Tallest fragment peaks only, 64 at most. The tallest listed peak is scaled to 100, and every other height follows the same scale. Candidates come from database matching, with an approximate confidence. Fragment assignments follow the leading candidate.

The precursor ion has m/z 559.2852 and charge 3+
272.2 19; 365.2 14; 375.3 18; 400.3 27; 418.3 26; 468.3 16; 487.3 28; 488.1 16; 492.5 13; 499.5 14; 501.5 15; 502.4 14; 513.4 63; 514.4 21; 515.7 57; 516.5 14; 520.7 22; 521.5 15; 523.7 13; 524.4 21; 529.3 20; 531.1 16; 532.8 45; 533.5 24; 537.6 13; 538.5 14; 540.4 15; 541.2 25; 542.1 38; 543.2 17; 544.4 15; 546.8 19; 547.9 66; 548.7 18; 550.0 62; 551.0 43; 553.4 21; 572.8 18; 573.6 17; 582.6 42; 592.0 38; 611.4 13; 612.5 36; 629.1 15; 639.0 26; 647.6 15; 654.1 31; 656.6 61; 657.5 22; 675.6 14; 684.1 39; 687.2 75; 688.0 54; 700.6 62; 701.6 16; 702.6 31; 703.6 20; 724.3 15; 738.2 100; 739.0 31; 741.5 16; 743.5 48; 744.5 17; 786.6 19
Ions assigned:
272.2 y2 +PR
400.3 y3 +Q
513.4 y4 +I
612.5 y5 +V
741.5 y6 +E
499.5 y8²⁺ +KQ
592.0 y10²⁺ +GQ
656.6 y11²⁺ +E
738.2 y12²⁺ +Y
365.2 b3 +NSY
468.3 b8²⁺
532.8 b9²⁺ +E
582.6 b10²⁺ +V
639.0 b11²⁺ +I
514.4 y4 M+1
Ranking: {"NSYEGQKQEVIQPR": "confident, 99%"}
Modified residues: none; Elemental formula: C71H114N22O25; Precursor mass error: +0.7 ppm; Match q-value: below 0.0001; Protein match: Trimethyllysine dioxygenase, mitochondrial (Tmlhe, Q91ZW6); Location: 136-149; Measured neutral mass: 1674.834 Da; Residues whose order the peaks leave open: N1-S2, G5-Q6, K7-Q8, P13-R14

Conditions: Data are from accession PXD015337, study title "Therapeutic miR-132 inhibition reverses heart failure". The sample under study is from Rattus norvegicus. Neonatal rat cardiomyocytes were transfected with pre-miR-132 or a negative control miRNA to study how miR-132 overexpression changes the membrane proteome. The proteomic data support a larger study of antimiR-132 as a heart failure therapy. Experimental condition: material: neonatal rat cardiomyocytes, membrane protein fraction. Digestion of the proteins employed trypsin. For these measurements the instrument was Orbitrap Fusion Lumos. Fragment masses are of low resolution, good to about 0.5 m/z.